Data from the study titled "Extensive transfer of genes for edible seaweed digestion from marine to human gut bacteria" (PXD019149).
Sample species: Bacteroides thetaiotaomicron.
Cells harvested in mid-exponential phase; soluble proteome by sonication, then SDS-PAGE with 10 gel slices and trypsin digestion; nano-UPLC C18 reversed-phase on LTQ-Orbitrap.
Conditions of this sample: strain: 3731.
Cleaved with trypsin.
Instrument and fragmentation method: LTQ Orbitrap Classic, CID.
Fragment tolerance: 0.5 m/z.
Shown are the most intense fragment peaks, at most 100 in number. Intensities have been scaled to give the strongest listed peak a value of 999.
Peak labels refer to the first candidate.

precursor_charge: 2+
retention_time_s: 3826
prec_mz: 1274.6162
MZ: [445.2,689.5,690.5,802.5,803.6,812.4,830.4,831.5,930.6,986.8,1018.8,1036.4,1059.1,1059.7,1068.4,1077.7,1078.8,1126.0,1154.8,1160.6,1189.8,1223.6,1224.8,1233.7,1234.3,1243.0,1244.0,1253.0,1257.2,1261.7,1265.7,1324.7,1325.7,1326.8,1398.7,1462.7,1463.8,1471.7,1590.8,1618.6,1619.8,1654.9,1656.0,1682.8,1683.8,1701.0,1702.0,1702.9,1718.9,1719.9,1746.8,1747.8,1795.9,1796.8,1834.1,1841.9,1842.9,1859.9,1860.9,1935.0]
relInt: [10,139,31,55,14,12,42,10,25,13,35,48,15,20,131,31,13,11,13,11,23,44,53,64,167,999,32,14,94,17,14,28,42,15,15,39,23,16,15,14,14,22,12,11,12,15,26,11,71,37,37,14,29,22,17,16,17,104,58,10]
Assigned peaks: 689.5 y7, 802.5 y8 +L, 1077.7 y10 +FQ, 1224.8 y11 +M[Oxidation], 1325.7 y12 +T, 1462.7 y13 +H, 1018.8 y18++, 1189.8 y22++, 830.4 b9, 1223.6 b12 +QQH, 1324.7 b13 +T, 1471.7 b14 +M[Oxidation], 1746.8 b16 +FQ, 1859.9 b17 +L, 1702.0 y15-NH3, 812.4 b9-H2O, 1841.9 b17-H2O, 1068.4 y19++ or b11-H2O, 690.5 y7 13C, 803.6 y8 13C, 831.5 b9 13C, 1078.8 y10 13C, 1326.8 y12 13C, 1463.8 y13 13C, 1702.9 y15-NH3 13C, 1747.8 b16 13C, 1860.9 b17 13C
Interpretation: IGAGDVTTDQQHTM[Oxidation]FQLPFGAAAR
Est. probability: 99%
Modifications: oxidation on M14
Calculated monoisotopic mass: 2547.2176 Da
Mass error: +0.1 ppm
Matched intensity: 36%
Bond coverage: 9 of 23
Organism: Bacteroides thetaiotaomicron
Neutral mass: 2547.218 Da